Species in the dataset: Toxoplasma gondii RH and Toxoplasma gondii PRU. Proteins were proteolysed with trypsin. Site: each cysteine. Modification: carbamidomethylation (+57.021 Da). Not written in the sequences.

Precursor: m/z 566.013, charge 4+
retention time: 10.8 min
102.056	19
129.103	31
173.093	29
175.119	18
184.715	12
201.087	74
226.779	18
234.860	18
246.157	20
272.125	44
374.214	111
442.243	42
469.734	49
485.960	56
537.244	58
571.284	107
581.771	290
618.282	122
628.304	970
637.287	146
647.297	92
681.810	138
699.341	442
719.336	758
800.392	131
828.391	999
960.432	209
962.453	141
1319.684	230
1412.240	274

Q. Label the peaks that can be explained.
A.
| m/z | ion |
|---|---|
| 175.119 | y1 |
| 246.157 | y2 |
| 374.214 | y3 |
| 618.282 | y5 |
| 719.336 | y6 |
| 962.453 | y8 |
| 581.771 | y10++ |
| 681.810 | y12++ |
| 442.243 | b4 |
| 571.284 | b5 |
| 628.304 | b6 |
| 699.341 | b7 |
| 828.391 | b8 |
| 537.244 | y9-H2O++ |
| 637.287 | y11-H2O++ |
| 800.392 | a8 |
| 173.093 | int. AE-CO |
| 201.087 | int. AE |
| 272.125 | int. AEA |
| 102.056 | imm E |

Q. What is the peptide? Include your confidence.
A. {"RVEGEGAEAAEAEDKTEDQAR": "99%"}

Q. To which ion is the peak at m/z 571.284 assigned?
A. At m/z 571.284 the ion is b5, which denotes the first 5 residues (RVEGE), charge 1+.

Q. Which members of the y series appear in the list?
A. y1, y2, y3, y5, y6, y8, y10 and y12.

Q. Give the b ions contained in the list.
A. b4, b5, b6, b7 and b8.

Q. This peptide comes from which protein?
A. Transmembrane protein (TGVEG_219810, A0A125YV98, Toxoplasma gondii), residues 236 to 256 (shared; other genes: 1).